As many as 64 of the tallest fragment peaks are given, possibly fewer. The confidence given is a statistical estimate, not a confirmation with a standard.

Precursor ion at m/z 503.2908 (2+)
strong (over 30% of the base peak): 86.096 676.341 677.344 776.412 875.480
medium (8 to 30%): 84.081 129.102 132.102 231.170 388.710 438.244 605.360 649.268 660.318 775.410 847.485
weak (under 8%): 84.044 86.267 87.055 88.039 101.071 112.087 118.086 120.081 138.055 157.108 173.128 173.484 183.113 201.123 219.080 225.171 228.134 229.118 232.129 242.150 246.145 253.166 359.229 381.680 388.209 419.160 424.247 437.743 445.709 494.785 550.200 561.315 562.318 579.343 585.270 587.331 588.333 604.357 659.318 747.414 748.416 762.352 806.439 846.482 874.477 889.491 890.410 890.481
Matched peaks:
ion	m/z
y1 +L	132.102
y2 +V	231.170
b5	561.315
b6 +D	676.341
b7 +V	775.410
b7(2+)	388.209
b8 +V	874.477
b8(2+)	437.743
b2-NH3	253.166
b6-NH3	659.318
a7	747.414
a8	846.482
Imm-L/I	86.096
Imm-D	88.039
Imm-R-NH3	112.087
Imm-F	120.081
Rank 1: RLFSGDVVL
Match probability: 98%
Next best: none close
Modified residues: none
Chemical formula: C46H76N12O13
Precursor mass error: +1.6 ppm
Matched intensity: 31%
Bonds covered: 4 of 8
Protein's organism: Homo sapiens
Residues whose order the peaks leave open: R1-G5
Looks chimeric with: AM(+15.99)AEMVLQV/2 at m/z 504.25, with y1 118.086, b2 219.080, y2 246.145, y3 359.229, b4 419.160, b5 550.200, b6 649.268, b7 762.352, b8 890.410

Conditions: The sample was obtained from Homo sapiens. Sample conditions: run type: fraction series; strain: SK-N-MC expressing HLA-A*02:01; material: cells; health: Ewing sarcoma; treatment: interferon gamma; dose: 100 IU/mL; time: 24 h; extract: HLA class I peptides (bb7.2 immunoprecipitation); fraction: 6. Enzyme: none (no digestion step). Instrument: Orbitrap Fusion (fragmentation by HCD).